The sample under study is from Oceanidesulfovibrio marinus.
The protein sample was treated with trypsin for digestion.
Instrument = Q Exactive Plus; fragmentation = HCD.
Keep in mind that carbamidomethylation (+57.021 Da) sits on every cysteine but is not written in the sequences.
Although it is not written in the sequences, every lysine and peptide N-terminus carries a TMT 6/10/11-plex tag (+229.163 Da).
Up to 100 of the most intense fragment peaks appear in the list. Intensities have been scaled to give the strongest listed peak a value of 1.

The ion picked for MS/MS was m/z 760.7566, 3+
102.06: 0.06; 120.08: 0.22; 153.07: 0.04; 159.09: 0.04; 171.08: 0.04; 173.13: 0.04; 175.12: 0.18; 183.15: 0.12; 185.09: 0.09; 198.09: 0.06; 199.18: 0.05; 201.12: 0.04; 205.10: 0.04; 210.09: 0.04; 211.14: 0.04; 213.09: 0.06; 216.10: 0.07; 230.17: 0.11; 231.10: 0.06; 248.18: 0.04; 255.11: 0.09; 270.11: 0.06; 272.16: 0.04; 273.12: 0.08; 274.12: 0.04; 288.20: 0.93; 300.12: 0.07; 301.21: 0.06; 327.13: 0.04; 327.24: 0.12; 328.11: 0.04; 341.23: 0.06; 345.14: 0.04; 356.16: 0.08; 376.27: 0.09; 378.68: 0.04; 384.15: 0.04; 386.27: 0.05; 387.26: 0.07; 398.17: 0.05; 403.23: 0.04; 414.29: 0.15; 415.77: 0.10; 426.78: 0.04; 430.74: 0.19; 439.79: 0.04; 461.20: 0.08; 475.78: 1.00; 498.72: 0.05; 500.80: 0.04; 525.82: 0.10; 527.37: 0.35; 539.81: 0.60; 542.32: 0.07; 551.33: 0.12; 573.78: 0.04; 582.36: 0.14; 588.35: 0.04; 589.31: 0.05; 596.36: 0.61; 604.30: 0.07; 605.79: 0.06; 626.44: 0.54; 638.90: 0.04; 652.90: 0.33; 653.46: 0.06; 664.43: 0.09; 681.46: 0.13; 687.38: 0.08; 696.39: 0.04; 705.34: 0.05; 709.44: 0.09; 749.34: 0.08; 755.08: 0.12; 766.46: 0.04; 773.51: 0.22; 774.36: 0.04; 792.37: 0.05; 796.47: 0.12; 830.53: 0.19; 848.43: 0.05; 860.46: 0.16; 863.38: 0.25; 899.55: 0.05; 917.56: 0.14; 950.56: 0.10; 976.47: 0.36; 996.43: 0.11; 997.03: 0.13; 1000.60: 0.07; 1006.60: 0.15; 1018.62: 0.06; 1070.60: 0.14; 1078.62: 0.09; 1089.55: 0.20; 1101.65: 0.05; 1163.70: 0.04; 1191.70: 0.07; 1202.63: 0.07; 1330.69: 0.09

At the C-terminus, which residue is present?
Arginine, R.

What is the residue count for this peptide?
Length: 17 residues.

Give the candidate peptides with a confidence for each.
RPVVPGDQLILNCWDIR, confident, 99%

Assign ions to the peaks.
m/z 159.09: imm W
m/z 175.12: y1
m/z 230.17: cleaved tag
m/z 270.11: int. PGD
m/z 288.20: y2
m/z 341.23: b4++
m/z 386.27: b1
m/z 398.17: int. PGDQ
m/z 403.23: y3
m/z 475.78: b7++
m/z 539.81: b8++
m/z 589.31: y4
m/z 596.36: b9++
m/z 652.90: b10++
m/z 653.46: a4
m/z 664.43: b4-NH3
m/z 681.46: b4
m/z 709.44: b11++
m/z 749.34: y5
m/z 755.08: p-NH3+++
m/z 766.46: b12++
m/z 863.38: y6
m/z 950.56: b7
m/z 976.47: y7
m/z 997.03: b15++
m/z 1078.62: b8
m/z 1089.55: y8
m/z 1163.70: a9
m/z 1191.70: b9
m/z 1202.63: y9
m/z 1330.69: y10

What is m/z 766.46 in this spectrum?
m/z 766.46 is labelled b12++, which refers to the first 12 residues (RPVVPGDQLILN), charge 2+.

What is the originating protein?
3-hydroxyacyl-[acyl-carrier-protein] dehydratase FabZ (fabZ, A0A6P1ZAL8), residues 108 to 124.

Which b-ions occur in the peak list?
b1, b4, b7, b8, b9, b10, b11, b12 and b15.